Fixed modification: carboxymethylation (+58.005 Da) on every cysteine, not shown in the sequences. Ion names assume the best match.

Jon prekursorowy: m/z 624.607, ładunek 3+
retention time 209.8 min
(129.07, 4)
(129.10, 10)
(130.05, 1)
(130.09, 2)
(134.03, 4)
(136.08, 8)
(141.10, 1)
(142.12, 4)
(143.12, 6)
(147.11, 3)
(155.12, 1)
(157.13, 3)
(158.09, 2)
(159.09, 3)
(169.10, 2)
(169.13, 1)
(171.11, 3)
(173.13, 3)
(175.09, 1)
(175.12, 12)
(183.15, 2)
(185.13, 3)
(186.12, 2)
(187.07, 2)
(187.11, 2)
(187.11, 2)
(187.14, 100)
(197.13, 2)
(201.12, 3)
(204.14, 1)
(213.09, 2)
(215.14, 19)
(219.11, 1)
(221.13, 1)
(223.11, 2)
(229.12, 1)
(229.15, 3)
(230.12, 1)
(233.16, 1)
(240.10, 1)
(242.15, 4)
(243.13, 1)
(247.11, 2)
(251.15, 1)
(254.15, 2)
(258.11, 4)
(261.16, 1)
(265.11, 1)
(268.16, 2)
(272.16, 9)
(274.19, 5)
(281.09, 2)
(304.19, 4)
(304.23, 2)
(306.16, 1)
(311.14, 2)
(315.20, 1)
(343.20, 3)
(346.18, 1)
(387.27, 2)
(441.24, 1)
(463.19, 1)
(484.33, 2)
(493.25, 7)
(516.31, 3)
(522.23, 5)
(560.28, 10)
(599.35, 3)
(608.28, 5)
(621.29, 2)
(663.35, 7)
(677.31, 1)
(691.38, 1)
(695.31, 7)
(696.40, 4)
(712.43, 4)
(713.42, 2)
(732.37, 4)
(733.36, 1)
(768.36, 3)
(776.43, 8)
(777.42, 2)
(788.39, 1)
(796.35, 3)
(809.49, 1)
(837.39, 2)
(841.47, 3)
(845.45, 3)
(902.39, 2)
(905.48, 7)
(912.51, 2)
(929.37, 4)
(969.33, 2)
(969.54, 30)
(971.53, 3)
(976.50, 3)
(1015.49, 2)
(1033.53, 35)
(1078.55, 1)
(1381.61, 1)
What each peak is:
136.08 → Imm-Y
158.09 → y1-NH3
175.12 → y1
346.18 → y3
493.25 → y4
522.23 → b4
608.28 → y5
621.29 → b5
695.31 → y6
768.36 → b6
796.35 → y7
929.37 → b7
Putative IDs:
1. SRYDVFCFTSN[Deamidated]FNGR (confidence 0.90)
Molecular formula: C82H114N22O27S; Calculated monoisotopic mass: 1870.7944 Da; Bonds covered: 10 of 14; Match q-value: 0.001; Measured neutral mass: 1870.799 Da; Residues the ladder does not order: S1-D4, N13-G14

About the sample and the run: Species in the dataset: Callithrix jacchus and Mus musculus. The sample: health: normal; time: adult; extract: postsynaptic density fraction. The protease used was trypsin. Recorded with HCD fragmentation (instrument: Q Exactive HF-X).